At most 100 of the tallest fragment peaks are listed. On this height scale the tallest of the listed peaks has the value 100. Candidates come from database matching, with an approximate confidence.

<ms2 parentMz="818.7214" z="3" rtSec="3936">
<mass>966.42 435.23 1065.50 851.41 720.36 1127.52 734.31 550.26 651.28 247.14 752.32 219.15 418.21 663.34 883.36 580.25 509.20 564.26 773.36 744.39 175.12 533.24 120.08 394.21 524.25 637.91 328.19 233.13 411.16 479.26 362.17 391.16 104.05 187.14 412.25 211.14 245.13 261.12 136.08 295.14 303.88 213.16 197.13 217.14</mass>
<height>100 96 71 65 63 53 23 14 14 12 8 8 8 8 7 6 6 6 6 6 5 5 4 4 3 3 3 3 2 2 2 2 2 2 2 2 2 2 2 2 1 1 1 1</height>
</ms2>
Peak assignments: 175.12 is y(1) +R, 435.23 is y(3) +PY, 550.26 is y(4) +D, 663.34 is y(5) +I, 720.36 is y(6) +G, 851.41 is y(7) +M, 966.42 is y(8) +D, 1065.50 is y(9) +V, 247.14 is b(2) +VF, 394.21 is b(3) +F, 418.21 is y(3)-NH3, 533.24 is y(4)-NH3, 524.25 is y(9)-H2O^2, 1127.52 is b(10)-H2O, 219.15 is a(2), 213.16 is int(LV), 233.13 is int(PY-CO), 245.13 is int(FP), 261.12 is int(PY), 295.14 is int(FF), 328.19 is int(LVD), 362.17 is int(PYT), 391.16 is int(TM[Oxidation]AA), 509.20 is int(PYTM[Oxidation]), 580.25 is int(PYTM[Oxidation]A), 651.28 is int(PYTM[Oxidation]AA), 104.05 is imm. M, 120.08 is imm. F, 136.08 is imm. Y
Plausible peptides:
1. VFFPYTM[Oxidation]AATMLVDMGIDPYR (prob. 0.70)
2. VFFPYTMAATM[Oxidation]LVDMGIDPYR (prob. 0.25)
Too few site-determining ions to place the modification firmly.
Source protein: 3-hydroxyacyl-CoA dehydrogenase (PPAR00522_LOCUS4198, A0A7S0UTE4)
Measured neutral mass: 2453.142 Da

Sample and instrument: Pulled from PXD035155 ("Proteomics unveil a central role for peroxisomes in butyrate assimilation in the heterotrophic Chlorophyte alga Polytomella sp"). Taxonomy: Polytomella sp. SAG 198.80. Sample conditions: strain: SAG 198.80; material: cells; medium: HBP medium with butyrate (1 gC/L); time: exponential growth phase. The proteins were cleaved with trypsin. Acquisition was done on Q Exactive HF.